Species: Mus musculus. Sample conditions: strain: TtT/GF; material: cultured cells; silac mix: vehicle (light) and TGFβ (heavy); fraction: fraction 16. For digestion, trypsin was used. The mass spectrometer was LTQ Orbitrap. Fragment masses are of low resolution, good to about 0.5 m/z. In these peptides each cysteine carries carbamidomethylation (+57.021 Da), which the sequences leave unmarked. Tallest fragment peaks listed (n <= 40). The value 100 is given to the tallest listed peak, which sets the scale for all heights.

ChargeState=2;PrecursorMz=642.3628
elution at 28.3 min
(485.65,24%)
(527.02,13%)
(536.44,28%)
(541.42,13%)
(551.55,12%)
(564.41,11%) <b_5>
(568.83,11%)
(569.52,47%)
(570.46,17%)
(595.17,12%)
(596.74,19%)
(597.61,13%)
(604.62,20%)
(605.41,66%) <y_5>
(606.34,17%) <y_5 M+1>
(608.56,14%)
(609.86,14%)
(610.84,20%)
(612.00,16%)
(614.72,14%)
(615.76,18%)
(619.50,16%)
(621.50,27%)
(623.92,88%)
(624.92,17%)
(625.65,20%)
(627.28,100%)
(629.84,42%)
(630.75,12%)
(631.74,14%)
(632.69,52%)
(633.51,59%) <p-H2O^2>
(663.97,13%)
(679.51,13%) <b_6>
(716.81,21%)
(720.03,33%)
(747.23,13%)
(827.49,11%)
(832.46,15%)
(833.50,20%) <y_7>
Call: VLTHIDHSLSR[+6.0201] (confident)
Modified residues: a heavy SILAC label on R11
Molecular formula: C49[13C]6H92N18O17
Error: +1.7 ppm
Intensity explained: 18%
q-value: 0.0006
From protein: Methionine--tRNA ligase, cytoplasmic (Mars1, Q68FL6)
Protein positions: 120-130
Species: Mus musculus
Observed mass: 1282.711 Da
Residues whose order the peaks leave open: V1-H4, H7-R11